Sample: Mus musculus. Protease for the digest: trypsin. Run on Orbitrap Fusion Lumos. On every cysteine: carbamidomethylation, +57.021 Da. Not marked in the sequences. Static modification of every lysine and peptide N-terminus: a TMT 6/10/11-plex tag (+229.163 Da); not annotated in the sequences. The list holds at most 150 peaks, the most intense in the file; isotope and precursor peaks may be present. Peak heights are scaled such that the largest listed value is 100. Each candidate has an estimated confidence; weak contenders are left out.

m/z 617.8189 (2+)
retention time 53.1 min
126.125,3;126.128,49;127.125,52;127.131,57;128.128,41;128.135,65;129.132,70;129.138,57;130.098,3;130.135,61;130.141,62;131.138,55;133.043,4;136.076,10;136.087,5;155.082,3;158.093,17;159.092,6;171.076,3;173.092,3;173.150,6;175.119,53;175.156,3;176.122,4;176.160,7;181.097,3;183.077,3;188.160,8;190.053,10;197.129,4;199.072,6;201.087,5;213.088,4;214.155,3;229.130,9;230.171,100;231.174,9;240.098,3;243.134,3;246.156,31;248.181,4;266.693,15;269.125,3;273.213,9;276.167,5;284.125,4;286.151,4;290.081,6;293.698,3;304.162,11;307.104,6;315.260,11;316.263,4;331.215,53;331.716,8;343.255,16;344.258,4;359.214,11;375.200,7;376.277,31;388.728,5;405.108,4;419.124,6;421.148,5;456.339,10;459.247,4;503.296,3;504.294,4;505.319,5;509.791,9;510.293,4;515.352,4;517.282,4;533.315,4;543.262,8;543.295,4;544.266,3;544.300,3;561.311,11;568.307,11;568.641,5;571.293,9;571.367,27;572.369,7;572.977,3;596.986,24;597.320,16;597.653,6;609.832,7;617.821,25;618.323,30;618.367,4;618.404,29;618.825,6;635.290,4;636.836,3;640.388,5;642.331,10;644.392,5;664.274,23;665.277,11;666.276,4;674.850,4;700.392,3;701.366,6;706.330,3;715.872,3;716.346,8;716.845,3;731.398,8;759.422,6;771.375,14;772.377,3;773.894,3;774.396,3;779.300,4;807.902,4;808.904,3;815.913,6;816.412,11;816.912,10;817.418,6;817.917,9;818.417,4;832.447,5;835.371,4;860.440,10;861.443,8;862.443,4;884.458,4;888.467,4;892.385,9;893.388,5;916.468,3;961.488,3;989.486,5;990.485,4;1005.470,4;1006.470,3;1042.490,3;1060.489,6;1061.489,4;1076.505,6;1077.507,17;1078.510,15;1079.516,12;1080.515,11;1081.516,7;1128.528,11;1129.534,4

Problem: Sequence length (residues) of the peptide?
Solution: 8 amino acid residues.

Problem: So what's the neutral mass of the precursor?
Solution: By the relation M = (m/z − 1.00728) × 2, M is 1233.623 Da.

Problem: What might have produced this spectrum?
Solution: IIDCEEAR
Probability: 99%

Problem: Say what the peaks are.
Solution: 175.119 is y1, 246.156 is y2, 375.200 is y3, 664.274 is y5, 779.300 is y6, 892.385 is y7, 343.255 is b1, 456.339 is b2, 571.367 is b3, 731.398 is b4, 860.440 is b5, 989.486 is b6, 158.093 is y1-NH3, 229.130 is y2-NH3, 315.260 is a1, 832.447 is a5, 961.488 is a6, 617.821 is precursor++, 405.108 is DCE internal, 419.124 is CEE internal, 133.043 is immonium C(cam), 230.171 is whole tag, 126.125 is reporter ion, 126.128 is reporter ion, 127.125 is reporter ion, 127.131 is reporter ion, 128.128 is reporter ion, 128.135 is reporter ion, 129.132 is reporter ion, 129.138 is reporter ion, 130.135 is reporter ion, 130.141 is reporter ion, 131.138 is reporter ion, 176.122 is y1 isotope, 231.174 is whole tag isotope, 316.263 is a1 isotope, 344.258 is b1 isotope, 572.369 is b3 isotope, 618.323 is precursor++ isotope, 618.825 is precursor++ 2nd isotope, 665.277 is y5 isotope, 666.276 is y5 2nd isotope, 861.443 is b5 isotope, 862.443 is b5 2nd isotope, 893.388 is y7 isotope, 990.485 is b6 isotope

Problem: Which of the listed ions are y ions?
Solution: y1, y2, y3, y5, y6 and y7.

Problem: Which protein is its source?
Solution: Fructose-2,6-bisphosphatase TIGAR (Tigar, Q8BZA9), residues 239 to 246.

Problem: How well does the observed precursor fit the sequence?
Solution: Calculation gives m/z 617.8186, hence an error of +0.5 ppm.